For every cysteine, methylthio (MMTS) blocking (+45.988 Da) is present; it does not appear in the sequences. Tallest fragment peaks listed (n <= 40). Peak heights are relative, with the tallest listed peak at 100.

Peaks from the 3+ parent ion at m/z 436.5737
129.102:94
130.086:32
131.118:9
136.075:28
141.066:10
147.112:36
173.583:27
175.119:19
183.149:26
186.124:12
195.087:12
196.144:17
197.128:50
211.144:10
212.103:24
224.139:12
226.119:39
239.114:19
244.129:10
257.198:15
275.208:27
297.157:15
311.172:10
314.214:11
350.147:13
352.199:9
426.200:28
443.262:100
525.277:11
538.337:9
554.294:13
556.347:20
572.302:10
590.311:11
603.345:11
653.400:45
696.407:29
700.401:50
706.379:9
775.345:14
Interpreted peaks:
* 147.112 = y1 +K
* 275.208 = y2 +K
* 603.345 = y5 +NVD
* 700.401 = y6 +P
* 129.102 = y1-H2O
* 130.086 = y1-NH3
* 257.198 = y2-H2O
* 525.277 = y9-NH3^2
* 224.139 = b2-H2O
* 352.199 = b3-H2O
* 590.311 = b5-H2O
* 572.302 = b10-H2O^2
* 311.172 = internal PNV
* 426.200 = internal PNVD
* 554.294 = internal PNVDK
Match: QLQTHPNVDKK
Chance of being right: 90%
Mods: none; Formula: C56H94N18O18; Precursor mass error: -0.1 ppm; Explained intensity: 39%; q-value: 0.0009; Organism: Mus musculus; Neutral mass: 1306.699 Da; Peptide ends: one end was not made by the enzyme; Residues the ladder does not order: Q1-H5, N7-D9

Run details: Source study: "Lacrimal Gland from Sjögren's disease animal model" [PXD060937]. Source species: Mus musculus. Experimental condition: material: lacrimal gland; strain: BALB/c; health: healthy control; time: 38 weeks of age; extract: urea lysate, S-Trap tryptic digest. Digestion was done with trypsin. The measurements used Orbitrap Fusion ETD as the mass spectrometer and HCD for fragmentation.